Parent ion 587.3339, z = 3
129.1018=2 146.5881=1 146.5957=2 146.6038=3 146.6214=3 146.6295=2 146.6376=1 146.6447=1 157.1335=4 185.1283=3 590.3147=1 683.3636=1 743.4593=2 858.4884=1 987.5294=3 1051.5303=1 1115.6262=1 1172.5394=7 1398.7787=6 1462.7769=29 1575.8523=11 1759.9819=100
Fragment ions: 157.1335 a2 | 185.1283 b2 | 590.3147 y9++ | 683.3636 y11++ | 743.4593 y6-CH4SO | 858.4884 y7-CH4SO | 987.5294 y8-CH4SO | 1051.5303 y8 | 1115.6262 y9-CH4SO | 1398.7787 y12-CH4SO | 1462.7769 y12 | 1575.8523 y13 | 1759.9819 precursor
Sequence: ALLPSVKEDKMLM(+15.99)LR [45%] / ALLPSVKEDKM(+15.99)LMLR [45%]
The peaks do not settle the modification site.
Observed mass: 1758.980 Da

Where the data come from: Taxon: Homo sapiens. Recorded for this sample: run type: fraction series; strain: SK-N-MC expressing HLA-A*02:01; material: cells; health: Ewing sarcoma; treatment: untreated; extract: HLA class I peptides (bb7.2 immunoprecipitation); fraction: 8. Data were acquired on peptides that had not been treated with a protease. Tandem mass spectra were obtained on Orbitrap Fusion.